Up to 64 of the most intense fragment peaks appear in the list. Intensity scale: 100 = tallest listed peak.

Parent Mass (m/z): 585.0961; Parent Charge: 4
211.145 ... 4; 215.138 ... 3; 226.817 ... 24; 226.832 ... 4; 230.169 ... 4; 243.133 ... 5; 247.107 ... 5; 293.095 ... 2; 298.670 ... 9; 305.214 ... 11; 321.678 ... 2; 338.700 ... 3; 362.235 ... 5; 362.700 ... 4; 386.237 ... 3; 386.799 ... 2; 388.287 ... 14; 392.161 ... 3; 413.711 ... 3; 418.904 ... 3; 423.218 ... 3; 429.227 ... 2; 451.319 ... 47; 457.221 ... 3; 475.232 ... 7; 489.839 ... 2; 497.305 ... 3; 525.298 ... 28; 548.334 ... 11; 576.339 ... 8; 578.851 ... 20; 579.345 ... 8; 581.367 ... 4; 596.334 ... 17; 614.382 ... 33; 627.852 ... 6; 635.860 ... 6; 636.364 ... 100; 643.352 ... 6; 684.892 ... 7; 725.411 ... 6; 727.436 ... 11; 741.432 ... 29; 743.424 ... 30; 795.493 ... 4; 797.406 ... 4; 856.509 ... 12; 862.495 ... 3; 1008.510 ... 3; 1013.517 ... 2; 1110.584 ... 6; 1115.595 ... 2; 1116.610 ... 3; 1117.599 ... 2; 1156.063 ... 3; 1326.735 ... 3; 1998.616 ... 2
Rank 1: [TMTpro]-GYAQK[TMTpro]DPLIEYK[TMTpro]
ID confidence: 99%
PTMs: a TMTpro tag on the N-terminus, a TMTpro tag on K5 and a TMTpro tag on K12
Formula: C90[13C]21H176N18[15N]6O29
Monoisotopic mass: 2336.3562 Da
Precursor error: -0.4 ppm
Explained intensity: 68%
Cleavages seen: 10 of 11
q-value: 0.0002
Protein match: Protein translocase subunit SecA (secA, Q6MR29)
Location: 774-785
Protein's organism: Bdellovibrio bacteriovorus
Observed mass: 2336.355 Da
Residues the ladder does not order: Q4-K5
Fragment matches: {"211.145": "int. PL", "215.138": "int. IE-CO", "243.133": "int. IE", "305.214": "whole tag", "362.235": "b1", "451.319": "y1", "497.305": "a2", "525.298": "b2", "548.334": "int. K[TMTpro]D", "578.851": "b5 2+", "596.334": "b3", "614.382": "y2", "627.852": "b6-NH3 2+", "636.364": "b6 2+", "684.892": "b7 2+", "725.411": "y3-H2O", "741.432": "b8 2+", "743.424": "y3", "856.509": "y4", "862.495": "b10 2+"}

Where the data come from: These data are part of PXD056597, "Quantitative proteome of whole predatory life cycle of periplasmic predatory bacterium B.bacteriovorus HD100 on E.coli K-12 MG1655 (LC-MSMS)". Species sampled: Bdellovibrio bacteriovorus HD100. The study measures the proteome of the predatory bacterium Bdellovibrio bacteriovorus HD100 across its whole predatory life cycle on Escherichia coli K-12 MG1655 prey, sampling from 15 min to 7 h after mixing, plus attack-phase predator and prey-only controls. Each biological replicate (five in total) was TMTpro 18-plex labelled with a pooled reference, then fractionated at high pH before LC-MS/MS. Sample conditions: strain: HD100 and K-12 MG1655; material: cell pellet; genotype: wild type; medium: Ca/HEPES buffer. Proteins were proteolysed with trypsin. Spectra from Orbitrap Fusion Lumos.